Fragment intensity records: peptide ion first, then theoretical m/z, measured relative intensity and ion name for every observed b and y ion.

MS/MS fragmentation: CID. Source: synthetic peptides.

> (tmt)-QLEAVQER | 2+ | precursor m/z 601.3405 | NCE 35
175.119|14% y1, 304.162|7% y2, 358.229|82% b1, 432.220|9% y3, 471.313|57% b2,
531.289|11% y4, 671.393|98% b4, 731.368|43% y6, 770.461|100% b5, 844.452|89% y7,
898.520|55% b6, 1027.562|66% b7

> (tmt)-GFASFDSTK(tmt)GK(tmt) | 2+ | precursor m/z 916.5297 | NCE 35
287.192|8% b1, 376.276|15% y1, 433.297|10% y2, 434.260|13% b2, 489.821|52% y5++,
505.297|17% b3, 547.335|1% y6++, 592.329|22% b4, 620.869|2% y7++, 664.385|3% y8++,
699.903|3% y9++, 700.385|10% b9++, 728.895|20% b10++, 739.398|20% b5, 773.438|19% y10++,
790.555|8% y3, 854.425|100% b6, 891.603|5% y4, 941.457|2% b7, 978.635|81% y5,
1093.662|15% y6, 1240.730|6% y7, 1327.762|11% y8, 1398.799|7% y9, 1399.762|17% b9,
1456.784|2% b10

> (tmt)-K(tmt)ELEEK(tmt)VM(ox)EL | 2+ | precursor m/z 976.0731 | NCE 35
408.180|1% y3, 544.324|1% b5++, 587.428|20% b1, 618.341|1% y8++, 716.471|34% b2,
722.953|57% b6++, 772.487|100% b7++, 829.555|16% b3, 846.004|57% b8++, 864.506|31% y5,
910.526|83% b9++, 958.597|69% b4, 993.549|12% y6, 1087.640|34% b5, 1122.591|7% y7,
1235.675|14% y8, 1364.718|9% y9, 1444.898|2% b6, 1543.966|3% b7

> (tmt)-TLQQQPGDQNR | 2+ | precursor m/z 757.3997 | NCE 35
289.162|2% y2, 331.218|13% b1, 417.220|82% y3, 444.302|15% b2, 532.247|3% y4,
572.361|25% b3, 589.269|6% y5, 592.294|1% y10++, 686.322|71% y6, 700.419|26% b4,
814.380|10% y7, 828.478|81% b5, 925.530|10% b6, 942.439|12% y8, 982.552|4% b7,
1070.497|15% y9, 1097.579|100% b8, 1183.581|17% y10, 1225.637|4% b9, 1339.680|9% b10

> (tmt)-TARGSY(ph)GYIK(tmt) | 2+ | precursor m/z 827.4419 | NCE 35
331.218|9% b1, 376.276|81% y1, 402.255|10% b2, 489.360|22% y2, 558.356|50% b3,
583.266|4% b8++, 615.378|13% b4, 626.818|28% y8++, 639.808|11% b9++, 652.423|7% y3,
662.337|40% y9++, 702.410|7% b5, 709.445|24% y4, 945.439|7% b6, 952.474|8% y5,
1002.461|4% b7, 1039.506|20% y6, 1096.528|100% y7, 1165.524|18% b8, 1252.629|8% y8,
1278.608|67% b9, 1323.666|7% y9

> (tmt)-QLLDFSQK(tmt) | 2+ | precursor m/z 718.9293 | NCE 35
358.229|29% b1, 376.276|12% y1, 471.313|28% b2, 504.334|8% y2, 584.397|22% b3,
591.366|20% y3, 699.424|100% b4, 738.435|98% y4, 846.492|15% b5, 853.462|36% y5,
933.524|7% b6, 966.546|30% y6, 1061.583|8% b7, 1079.630|38% y7

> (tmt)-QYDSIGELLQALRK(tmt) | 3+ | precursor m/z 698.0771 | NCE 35
358.229|12% b1, 376.276|12% y1, 422.782|2% y5++, 479.324|2% y6++, 521.292|5% b2,
532.377|2% y2, 535.866|34% y7++, 600.387|3% y8++, 628.898|12% y9++, 636.319|50% b3,
645.461|3% y3, 685.440|4% y10++, 716.498|3% y4, 723.351|5% b4, 728.956|100% y11++,
786.470|14% y12++, 836.435|9% b5, 844.557|4% y5, 858.978|13% b13++, 868.001|62% y13++,
893.457|4% b6, 957.641|2% y6, 1022.499|18% b7, 1070.725|1% y7, 1135.583|6% b8,
1248.667|3% b9, 1256.789|2% y9

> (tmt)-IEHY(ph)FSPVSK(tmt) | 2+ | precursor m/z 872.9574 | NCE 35
343.254|21% b1, 373.734|3% y5++, 376.276|100% y1, 447.268|24% y6++, 463.308|21% y2,
472.297|37% b2, 500.231|6% b5++, 562.376|8% y3, 592.273|3% b7++, 609.356|17% b3,
637.313|4% y8++, 641.807|11% b8++, 659.429|56% y4, 685.323|12% b9++, 701.834|2% y9++,
746.461|34% y5, 852.385|35% b4, 893.529|23% y6, 999.454|16% b5, 1086.486|12% b6,
1136.559|17% y7, 1183.539|3% b7, 1273.618|31% y8, 1282.607|17% b8, 1369.639|22% b9,
1402.661|6% y9

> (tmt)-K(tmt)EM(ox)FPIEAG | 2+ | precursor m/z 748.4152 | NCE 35
486.256|4% y5, 505.791|7% b4++, 554.317|4% b5++, 587.428|2% b1, 610.859|17% b6++,
633.324|3% y6, 675.381|36% b7++, 710.899|29% b8++, 716.471|100% b2, 863.506|2% b3,
1010.575|6% b4

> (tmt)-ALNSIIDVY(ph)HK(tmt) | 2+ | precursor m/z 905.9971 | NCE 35
301.207|9% b1, 376.276|38% y1, 414.291|15% b2, 485.733|1% y5++, 513.335|16% y2,
528.334|24% b3, 542.276|1% y6++, 598.818|2% y7++, 615.366|25% b4, 642.334|2% y8++,
699.355|3% y9++, 728.450|41% b5, 755.897|10% y10++, 756.364|38% y3, 841.534|54% b6,
855.433|84% y4, 956.561|100% b7, 970.460|39% y5, 1055.630|28% b8, 1083.544|46% y6,
1196.628|12% y7, 1283.660|19% y8, 1298.660|13% b9, 1397.703|12% y9, 1435.718|19% b10,
1510.787|9% y10